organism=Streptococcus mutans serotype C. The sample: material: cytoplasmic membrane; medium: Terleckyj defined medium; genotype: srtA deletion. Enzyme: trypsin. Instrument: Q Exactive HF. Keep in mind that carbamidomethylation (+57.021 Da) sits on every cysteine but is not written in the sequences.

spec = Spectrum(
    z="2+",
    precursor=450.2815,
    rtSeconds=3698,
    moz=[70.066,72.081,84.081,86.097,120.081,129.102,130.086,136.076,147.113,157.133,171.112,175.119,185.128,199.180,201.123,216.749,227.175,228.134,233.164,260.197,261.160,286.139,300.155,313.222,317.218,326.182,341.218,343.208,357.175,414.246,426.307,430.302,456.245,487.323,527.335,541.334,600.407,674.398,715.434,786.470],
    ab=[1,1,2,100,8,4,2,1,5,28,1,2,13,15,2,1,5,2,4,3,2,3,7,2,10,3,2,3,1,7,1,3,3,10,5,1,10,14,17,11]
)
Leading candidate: LADLGLGLK
Probability correct: 99%
Mods: none
Chemical formula: C41H74N10O12
Calculated mass: 898.5488 Da
Mass error: -0.4 ppm
Matched intensity: 74%
Cleavages seen: 8 of 8
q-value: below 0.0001
From protein: DNA-directed RNA polymerase subunit alpha (rpoA, Q8DS36)
Protein positions: 301-309
Protein's organism: Streptococcus mutans
Neutral mass: 898.548 Da
Assigned peaks:
84.081: imm. K-17
86.097: imm. L/I
129.102: y1-18
130.086: y1-17
147.113: y1
157.133: a2
171.112: internal LG
185.128: b2
228.134: internal GLG
260.197: y2
286.139: internal DLG
300.155: b3
317.218: y3
341.218: internal LGLG
357.175: internal ADLG
430.302: y4
487.323: y5
600.407: y6
715.434: y7
786.470: y8